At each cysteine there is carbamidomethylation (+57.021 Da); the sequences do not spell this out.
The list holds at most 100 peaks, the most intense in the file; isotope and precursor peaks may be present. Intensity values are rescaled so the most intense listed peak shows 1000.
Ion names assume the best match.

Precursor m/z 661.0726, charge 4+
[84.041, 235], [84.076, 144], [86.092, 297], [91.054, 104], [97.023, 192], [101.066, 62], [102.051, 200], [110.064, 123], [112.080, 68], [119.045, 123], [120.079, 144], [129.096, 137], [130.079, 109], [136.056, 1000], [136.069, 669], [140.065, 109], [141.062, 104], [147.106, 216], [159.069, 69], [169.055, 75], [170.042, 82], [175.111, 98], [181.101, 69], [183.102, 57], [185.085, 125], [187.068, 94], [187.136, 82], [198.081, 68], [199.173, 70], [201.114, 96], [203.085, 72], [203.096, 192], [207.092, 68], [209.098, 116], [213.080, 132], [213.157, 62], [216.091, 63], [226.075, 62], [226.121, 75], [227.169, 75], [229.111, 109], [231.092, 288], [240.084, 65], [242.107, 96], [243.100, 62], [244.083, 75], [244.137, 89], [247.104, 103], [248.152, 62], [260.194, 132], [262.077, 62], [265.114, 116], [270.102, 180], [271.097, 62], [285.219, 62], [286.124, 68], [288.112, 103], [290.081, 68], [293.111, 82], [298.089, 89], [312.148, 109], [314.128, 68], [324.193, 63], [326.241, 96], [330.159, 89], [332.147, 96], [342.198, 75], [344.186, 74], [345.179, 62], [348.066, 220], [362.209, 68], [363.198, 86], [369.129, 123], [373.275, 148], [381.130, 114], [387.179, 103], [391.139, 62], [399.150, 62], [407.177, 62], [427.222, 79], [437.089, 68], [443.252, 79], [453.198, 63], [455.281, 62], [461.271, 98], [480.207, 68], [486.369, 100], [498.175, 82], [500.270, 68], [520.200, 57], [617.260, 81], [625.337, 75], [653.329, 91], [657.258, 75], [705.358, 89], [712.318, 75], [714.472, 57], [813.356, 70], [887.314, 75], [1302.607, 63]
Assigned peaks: 260.194 [y2], 373.275 [y3], 486.369 [y4], 714.472 [y6], 332.147 [b3], 653.329 [b6], 813.356 [b7], 407.177 [b7++], 314.128 [b3-H2O], 427.222 [b4-H2O], 120.079 [immonium F]
Matches:
1. TETIAHCEFTTGEYEGTEVILLK: 90%
Modifications: only the fixed ones
Molecular formula: C116H181N27O41S
Calculated mass: 2640.2629 Da
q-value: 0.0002
Source protein: 5'-methylthioadenosine/S-adenosylhomocysteine nucleosidase (mtnN, O32028)
Organism: Bacillus subtilis
Precursor neutral mass: 2640.261 Da
Order not shown by the fragments: T1-T3, I4-H6, E8-T17, E18-V19, L22-K23

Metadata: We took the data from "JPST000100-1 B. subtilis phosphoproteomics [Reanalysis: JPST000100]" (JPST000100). The sample was prepared from Bacillus subtilis. Recorded for this sample: extract: phosphopeptide enrichment. Digestion of the proteins employed trypsin. Source instrument: TripleTOF 5600.